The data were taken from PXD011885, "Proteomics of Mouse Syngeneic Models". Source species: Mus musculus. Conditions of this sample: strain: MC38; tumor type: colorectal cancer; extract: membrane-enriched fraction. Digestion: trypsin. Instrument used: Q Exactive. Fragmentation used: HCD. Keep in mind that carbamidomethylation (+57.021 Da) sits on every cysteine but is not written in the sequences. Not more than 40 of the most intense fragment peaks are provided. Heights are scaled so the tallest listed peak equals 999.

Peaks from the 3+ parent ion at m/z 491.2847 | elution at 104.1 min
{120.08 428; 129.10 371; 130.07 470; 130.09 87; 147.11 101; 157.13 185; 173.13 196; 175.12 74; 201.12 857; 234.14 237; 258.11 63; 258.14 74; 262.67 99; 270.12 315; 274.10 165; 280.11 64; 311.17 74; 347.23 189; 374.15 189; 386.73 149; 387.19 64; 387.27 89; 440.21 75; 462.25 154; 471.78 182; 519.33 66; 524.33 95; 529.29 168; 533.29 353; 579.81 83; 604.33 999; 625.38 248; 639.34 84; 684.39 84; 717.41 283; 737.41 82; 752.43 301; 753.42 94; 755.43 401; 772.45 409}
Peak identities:
129.10 y1-H2O
130.09 y1-NH3
147.11 y1
234.14 y2
258.11 internal AAD
258.14 b2
347.23 y3
387.19 b3
462.25 y4
533.29 y5
604.33 y6
684.39 b6
717.41 y7
737.41 b7-H2O
755.43 b7
Possible sequences: {"EKEILAAIAADLSK": "99%"}
Backbone bonds with an ion: 10 of 13
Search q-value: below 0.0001
Neutral mass: 1470.832 Da
Order taken from the database: E1-K2, I4-A6